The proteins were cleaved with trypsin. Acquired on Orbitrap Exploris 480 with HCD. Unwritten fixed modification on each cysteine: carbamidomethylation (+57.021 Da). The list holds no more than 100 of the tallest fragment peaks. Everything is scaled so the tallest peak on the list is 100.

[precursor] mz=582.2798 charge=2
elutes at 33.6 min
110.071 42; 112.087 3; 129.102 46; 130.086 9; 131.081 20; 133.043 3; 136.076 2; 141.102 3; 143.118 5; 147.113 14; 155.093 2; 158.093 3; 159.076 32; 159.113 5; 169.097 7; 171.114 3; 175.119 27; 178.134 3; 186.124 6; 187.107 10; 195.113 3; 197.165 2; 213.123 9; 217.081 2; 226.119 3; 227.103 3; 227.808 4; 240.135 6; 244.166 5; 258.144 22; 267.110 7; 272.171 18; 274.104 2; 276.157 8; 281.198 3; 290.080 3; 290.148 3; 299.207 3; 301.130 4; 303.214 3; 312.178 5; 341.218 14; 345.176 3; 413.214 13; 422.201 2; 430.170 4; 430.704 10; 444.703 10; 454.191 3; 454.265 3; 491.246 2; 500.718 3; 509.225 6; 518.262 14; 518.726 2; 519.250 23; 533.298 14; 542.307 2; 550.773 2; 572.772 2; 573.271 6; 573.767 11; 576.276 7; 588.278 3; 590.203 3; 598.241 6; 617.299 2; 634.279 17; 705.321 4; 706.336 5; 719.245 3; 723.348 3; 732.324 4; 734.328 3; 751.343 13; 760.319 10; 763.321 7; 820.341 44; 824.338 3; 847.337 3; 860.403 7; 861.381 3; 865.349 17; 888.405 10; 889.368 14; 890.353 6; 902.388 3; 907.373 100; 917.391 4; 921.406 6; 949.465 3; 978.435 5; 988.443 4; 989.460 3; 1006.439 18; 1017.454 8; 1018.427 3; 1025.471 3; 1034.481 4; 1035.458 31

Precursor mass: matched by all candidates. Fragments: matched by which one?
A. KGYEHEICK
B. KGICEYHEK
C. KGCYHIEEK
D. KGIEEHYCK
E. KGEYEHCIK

B

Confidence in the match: 99%
Fragment matches:
110.071	imm(H)
129.102	y1-H2O
130.086	y1-NH3
133.043	imm(C(cam))
136.076	imm(Y)
147.113	y1
169.097	b2-NH3
186.124	b2
258.144	y2-H2O
276.157	y2
281.198	b3-H2O
299.207	b3
413.214	y3
430.170	internal EYH
444.703	b7^2
500.718	b8-NH3^2
509.225	b8^2
573.271	prec-H2O^2
573.767	prec-NH3^2
576.276	y4
588.278	b5
590.203	internal CEYH
705.321	y5
723.348	a6
751.343	b6
847.337	y6-H2O
860.403	a7
865.349	y6
888.405	b7
978.435	y7
1017.454	b8
1018.427	y8-NH3
1035.458	y8